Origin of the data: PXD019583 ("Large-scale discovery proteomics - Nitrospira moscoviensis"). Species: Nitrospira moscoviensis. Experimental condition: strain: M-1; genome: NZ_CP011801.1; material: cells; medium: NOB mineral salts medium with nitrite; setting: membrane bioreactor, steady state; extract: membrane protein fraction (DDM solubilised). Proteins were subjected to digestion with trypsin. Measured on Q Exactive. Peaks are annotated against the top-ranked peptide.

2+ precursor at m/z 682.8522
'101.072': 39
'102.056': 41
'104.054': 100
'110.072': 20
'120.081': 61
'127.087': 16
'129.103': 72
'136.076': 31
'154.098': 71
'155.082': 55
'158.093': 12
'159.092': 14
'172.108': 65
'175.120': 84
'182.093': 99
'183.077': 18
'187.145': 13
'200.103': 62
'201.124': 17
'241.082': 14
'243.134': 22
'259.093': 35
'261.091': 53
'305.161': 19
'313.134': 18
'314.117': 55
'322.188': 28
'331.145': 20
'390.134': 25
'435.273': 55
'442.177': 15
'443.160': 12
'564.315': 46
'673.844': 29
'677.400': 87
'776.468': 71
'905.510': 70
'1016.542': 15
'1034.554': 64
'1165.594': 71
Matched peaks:
  175.120 y1
  322.188 y2
  435.273 y3
  564.315 y4
  677.400 y5
  776.468 y6
  905.510 y7
  1034.554 y8
  1165.594 y9
  200.103 b2
  331.145 b3
  158.093 y1-NH3
  305.161 y2-NH3
  1016.542 y8-H2O
  182.093 b2-H2O
  183.077 b2-NH3
  313.134 b3-H2O
  314.117 b3-NH3
  442.177 b4-H2O
  443.160 b4-NH3
  101.072 a1
  172.108 a2
  673.844 precursor-H2O++
  241.082 internal-EE-H2O
  243.134 internal-LE
  259.093 internal-EE
  261.091 internal-ME
  390.134 internal-MEE
  102.056 Imm-E
  104.054 Imm-M
  120.081 Imm-F
Candidate: QAMEEVLELFR
Est. probability: 99%
Monoisotopic mass: 1363.6806 Da | Matched intensity: 82% | Cleavages seen: 9 of 10 | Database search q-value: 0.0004 | From protein: Putative dCTP deaminase (NITMOv2_3786, A0A0K2GHR9) | Organism: Nitrospira moscoviensis | Neutral mass: 1363.690 Da | Residues whose order the peaks leave open: Q1-A2